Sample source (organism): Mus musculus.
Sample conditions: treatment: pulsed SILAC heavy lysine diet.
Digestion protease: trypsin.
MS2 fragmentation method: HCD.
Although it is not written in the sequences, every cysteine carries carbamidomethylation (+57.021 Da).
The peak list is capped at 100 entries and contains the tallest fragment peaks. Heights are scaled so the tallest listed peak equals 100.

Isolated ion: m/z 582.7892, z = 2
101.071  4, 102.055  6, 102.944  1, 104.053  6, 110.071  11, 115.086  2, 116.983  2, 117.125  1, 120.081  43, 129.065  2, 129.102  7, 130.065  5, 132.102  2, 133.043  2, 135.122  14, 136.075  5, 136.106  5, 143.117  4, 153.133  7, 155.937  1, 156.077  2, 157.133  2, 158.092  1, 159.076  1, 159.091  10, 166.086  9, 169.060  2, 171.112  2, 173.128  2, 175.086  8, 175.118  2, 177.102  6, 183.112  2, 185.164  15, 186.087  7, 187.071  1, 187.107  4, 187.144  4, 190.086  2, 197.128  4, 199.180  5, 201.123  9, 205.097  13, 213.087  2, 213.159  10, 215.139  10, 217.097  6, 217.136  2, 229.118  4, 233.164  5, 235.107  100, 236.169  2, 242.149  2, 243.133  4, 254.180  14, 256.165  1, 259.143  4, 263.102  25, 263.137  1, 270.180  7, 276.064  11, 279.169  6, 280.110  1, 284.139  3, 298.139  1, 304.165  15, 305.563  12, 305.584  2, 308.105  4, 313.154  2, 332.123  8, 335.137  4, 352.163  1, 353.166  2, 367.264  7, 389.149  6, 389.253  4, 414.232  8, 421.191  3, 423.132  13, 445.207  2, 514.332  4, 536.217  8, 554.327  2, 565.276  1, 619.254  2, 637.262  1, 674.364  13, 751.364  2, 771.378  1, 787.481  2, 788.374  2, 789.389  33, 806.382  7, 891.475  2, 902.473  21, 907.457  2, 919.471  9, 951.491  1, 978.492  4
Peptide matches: {"DFIDCFLTK[Label:13C(6)]": "very strong, 99%"}
Mods: a heavy SILAC label on K9
Molecular formula: C47[13C]6H79N11O16S
Monoisotopic mass: 1163.5628 Da
Backbone bonds with an ion: 7 of 8
From protein: Cytochrome P450 2F2 (Cyp2f2, P33267)
Protein positions: 263-271
Residues whose order the peaks leave open: D1-F2
Assignments: 235.107 a2, 120.081 immonium F, 789.389 y6, 263.102 b2, 902.473 y7, 254.180 y2, 135.122 y1-H2O, 674.364 y5, 423.132 DCF internal, 276.064 DC internal, 215.139 LT internal, 201.123 ID-CO internal, 536.217 FIDC internal, 153.133 y1, 367.264 y3, 389.149 IDC internal, 136.106 y1-NH3, 197.128 LT-H2O internal, 229.118 ID internal, 308.105 CF internal, 514.332 y4, 187.144 LT-CO internal, 421.191 CFL internal, 133.043 immonium C(cam), 236.169 y2-H2O, 280.110 CF-CO internal, 771.378 y6-H2O